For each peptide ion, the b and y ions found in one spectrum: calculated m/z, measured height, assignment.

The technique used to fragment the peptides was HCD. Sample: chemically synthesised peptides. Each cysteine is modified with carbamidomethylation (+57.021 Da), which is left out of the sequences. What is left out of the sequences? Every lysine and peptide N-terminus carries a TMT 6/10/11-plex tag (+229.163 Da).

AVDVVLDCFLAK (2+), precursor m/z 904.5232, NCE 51
- 301.207|40 [b1]
- 376.276|9 [y1]
- 400.276|14 [b2]
- 447.313|6 [y2]
- 515.303|100 [b3]
- 560.397|2 [y3]
- 614.371|18 [b4]
- 713.440|7 [b5]
- 826.524|1 [b6]
- 941.551|2 [b7]

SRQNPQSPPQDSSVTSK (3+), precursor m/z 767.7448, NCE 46
- 237.155|15 [b2²⁺]
- 301.185|7 [b3²⁺]
- 317.202|9 [b1]
- 358.206|41 [b4²⁺]
- 376.276|53 [y1]
- 406.732|32 [b5²⁺]
- 463.308|80 [y2]
- 470.762|53 [b6²⁺]
- 473.303|29 [b2]
- 514.278|36 [b7²⁺]
- 562.804|13 [b8²⁺]
- 564.355|100 [y3]
- 601.362|13 [b3]
- 637.843|12 [y10²⁺]
- 663.424|22 [y4]
- 681.359|7 [y11²⁺]
- 715.405|31 [b4]
- 732.873|14 [b11²⁺]
- 750.456|18 [y5]
- 812.458|10 [b5]
- 837.488|35 [y6]
- 940.516|18 [b6]
- 952.515|24 [y7]
- 1027.548|11 [b7]
- 1464.739|6 [b11]

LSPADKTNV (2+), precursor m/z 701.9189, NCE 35
- 343.254|100 [b1]
- 430.286|88 [b2]
- 535.834|12 [b6²⁺]
- 586.358|19 [b7²⁺]
- 598.376|6 [b4]
- 643.379|25 [b8²⁺]
- 690.435|75 [y4]
- 713.403|75 [b5]
- 805.462|6 [y5]
- 973.552|44 [y7]
- 1060.584|38 [y8]

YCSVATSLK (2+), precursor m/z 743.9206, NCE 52
- 376.276|51 [y1]
- 393.234|100 [b1]
- 489.360|14 [y2]
- 553.264|75 [b2]
- 576.392|10 [y3]
- 640.296|57 [b3]
- 677.440|5 [y4]
- 739.365|20 [b4]
- 748.477|4 [y5]
- 810.402|11 [b5]
- 911.449|2 [b6]

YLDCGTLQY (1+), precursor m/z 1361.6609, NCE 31
- 393.234|32 [b1]
- 506.318|27 [b2]
- 621.345|100 [b3]
- 781.375|26 [b4]
- 838.397|36 [b5]
- 939.444|84 [b6]
- 1052.528|60 [b7]
- 1180.587|53 [b8]

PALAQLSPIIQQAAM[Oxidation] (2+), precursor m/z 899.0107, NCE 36
- 166.053|59 [y1]
- 237.090|45 [y2]
- 308.127|12 [y3]
- 398.260|17 [b2]
- 436.186|5 [y4]
- 511.344|31 [b3]
- 582.381|39 [b4]
- 710.440|74 [b5]
- 823.524|66 [b6]
- 910.556|100 [b7]
- 1007.609|3 [b8]
- 1120.693|37 [b9]
- 1233.777|17 [b10]
- 1361.835|4 [b11]

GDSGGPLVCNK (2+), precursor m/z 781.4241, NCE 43
- 287.192|18 [b1]
- 376.276|48 [y1]
- 402.219|100 [b2]
- 489.251|27 [b3]
- 490.319|33 [y2]
- 546.272|41 [b4]
- 603.294|88 [b5]
- 650.349|62 [y3]
- 700.346|35 [b6]
- 749.418|24 [y4]
- 813.430|65 [b7]
- 912.499|21 [b8]
- 959.555|12 [y6]
- 1073.598|8 [y8]
- 1160.630|12 [y9]

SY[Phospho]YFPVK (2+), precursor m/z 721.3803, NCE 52
- 317.202|100 [b1]
- 376.276|62 [y1]
- 475.344|16 [y2]
- 560.232|49 [b2]
- 572.397|30 [y3]
- 719.465|3 [y4]
- 723.295|23 [b3]
- 870.364|5 [b4]

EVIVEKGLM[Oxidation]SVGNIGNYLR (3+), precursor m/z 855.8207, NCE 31
- 175.119|50 [y1]
- 359.213|50 [b1]
- 663.924|100 [b8²⁺]
- 883.993|50 [y14²⁺]
- 906.479|50 [y8]

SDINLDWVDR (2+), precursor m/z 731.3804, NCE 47
- 175.119|100 [y1]
- 290.146|10 [y2]
- 317.202|14 [b1]
- 389.214|6 [y3]
- 432.229|92 [b2]
- 545.313|17 [b3]
- 575.294|40 [y4]
- 659.356|30 [b4]
- 690.321|2 [y5]
- 772.440|4 [b5]
- 887.467|22 [b6]
- 1030.532|4 [y8]

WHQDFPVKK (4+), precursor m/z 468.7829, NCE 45
- 277.158|37 [b2²⁺]
- 341.187|29 [b3²⁺]
- 367.270|36 [y2²⁺]
- 376.276|69 [y1]
- 398.701|53 [b4²⁺]
- 416.250|100 [b1]
- 416.805|35 [y3²⁺]
- 465.331|87 [y4²⁺]
- 538.865|18 [y5²⁺]
- 553.308|79 [b2]
- 596.379|4 [y6²⁺]
- 681.367|4 [b3]
- 733.534|6 [y2]
- 796.394|14 [b4]
- 832.602|3 [y3]
- 929.655|3 [y4]

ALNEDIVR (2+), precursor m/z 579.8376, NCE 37
- 175.119|54 [y1]
- 274.187|5 [y2]
- 301.207|22 [b1]
- 387.271|63 [y3]
- 414.291|12 [b2]
- 502.298|15 [y4]
- 528.334|10 [b3]
- 631.341|2 [y5]
- 657.377|15 [b4]
- 745.384|7 [y6]
- 772.404|100 [b5]
- 858.468|12 [y7]
- 885.488|29 [b6]
- 984.556|10 [b7]

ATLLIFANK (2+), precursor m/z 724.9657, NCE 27
- 301.207|41 [b1]
- 376.276|26 [y1]
- 402.255|31 [b2]
- 490.319|33 [y2]
- 515.339|47 [b3]
- 561.356|43 [y3]
- 628.423|75 [b4]
- 708.424|100 [y4]
- 741.507|94 [b5]
- 821.508|73 [y5]
- 888.576|31 [b6]
- 934.592|45 [y6]
- 959.613|19 [b7]
- 1047.676|10 [y7]
- 1073.656|9 [b8]
- 1148.724|30 [y8]